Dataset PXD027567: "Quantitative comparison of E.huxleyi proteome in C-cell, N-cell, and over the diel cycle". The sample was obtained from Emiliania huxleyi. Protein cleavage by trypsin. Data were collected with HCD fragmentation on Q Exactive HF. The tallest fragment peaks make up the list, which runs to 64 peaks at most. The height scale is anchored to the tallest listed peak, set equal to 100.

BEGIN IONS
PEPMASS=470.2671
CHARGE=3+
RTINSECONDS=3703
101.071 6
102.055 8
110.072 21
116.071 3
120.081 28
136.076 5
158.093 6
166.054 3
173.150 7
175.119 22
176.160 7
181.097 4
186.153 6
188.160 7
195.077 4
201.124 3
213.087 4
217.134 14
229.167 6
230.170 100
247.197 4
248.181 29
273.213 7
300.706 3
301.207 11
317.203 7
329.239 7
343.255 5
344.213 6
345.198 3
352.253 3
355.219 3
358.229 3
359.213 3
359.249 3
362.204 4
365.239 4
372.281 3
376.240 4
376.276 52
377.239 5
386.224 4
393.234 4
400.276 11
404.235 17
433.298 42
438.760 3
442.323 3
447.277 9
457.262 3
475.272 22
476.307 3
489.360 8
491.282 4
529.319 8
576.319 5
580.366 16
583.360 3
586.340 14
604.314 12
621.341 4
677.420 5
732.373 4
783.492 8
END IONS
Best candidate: [TMT6plex]-SSAEQPFGK[TMT6plex] [99%]
Elemental formula: C57[13C]8H103N13[15N]2O19
Calculated mass: 1407.7764 Da
Explained intensity: 54%
Precursor neutral mass: 1407.779 Da
Order taken from the database: none
Identified fragments:
101.071	immonium Q
102.055	immonium E
120.081	immonium F
230.170	cleaved tag
317.203	b1
359.249	y1-NH3
376.240	a2
376.276	y1
386.224	b2-H2O
404.235	b2
433.298	y2
447.277	a3
457.262	b3-H2O
475.272	b3
576.319	a4
580.366	y3
604.314	b4
677.420	y4
732.373	b5